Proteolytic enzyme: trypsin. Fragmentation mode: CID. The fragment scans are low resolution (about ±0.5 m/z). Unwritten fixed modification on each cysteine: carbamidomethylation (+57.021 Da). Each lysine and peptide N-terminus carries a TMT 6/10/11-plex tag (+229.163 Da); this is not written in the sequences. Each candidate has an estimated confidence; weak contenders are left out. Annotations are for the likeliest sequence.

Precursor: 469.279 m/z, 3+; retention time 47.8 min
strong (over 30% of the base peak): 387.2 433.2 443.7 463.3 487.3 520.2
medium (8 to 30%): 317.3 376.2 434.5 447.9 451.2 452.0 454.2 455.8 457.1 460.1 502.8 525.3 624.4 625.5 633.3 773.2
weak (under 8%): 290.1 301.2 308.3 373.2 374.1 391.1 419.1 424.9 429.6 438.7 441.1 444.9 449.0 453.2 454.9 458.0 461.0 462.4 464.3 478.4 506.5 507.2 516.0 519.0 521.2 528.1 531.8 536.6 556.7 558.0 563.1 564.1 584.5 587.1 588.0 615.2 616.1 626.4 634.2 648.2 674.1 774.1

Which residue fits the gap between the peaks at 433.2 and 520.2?
They sit 87.0 apart, and that matches serine (S) (residue mass 87.0).

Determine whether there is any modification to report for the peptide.
No reportable modification.

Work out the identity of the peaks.
376.2,y(1) +K
433.2,y(2) +G
520.2,y(3) +S
633.3,y(4) +L
317.3,y(4)++
773.2,b(5)
387.2,b(5)++
443.7,b(6)++ +L
487.3,b(7)++ +S
463.3,p-H2O+++
521.2,y(3) M+1
634.2,y(4) M+1
774.1,b(5) M+1

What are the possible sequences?
AMQNVLSGK (confident)

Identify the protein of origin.
NADH dehydrogenase [ubiquinone] 1 alpha subcomplex subunit 2 (Ndufa2, Q9CQ75), residues 90 to 98.

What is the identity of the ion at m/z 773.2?
m/z 773.2 is labelled b(5), which refers to the first 5 residues (AMQNV), charge 1+.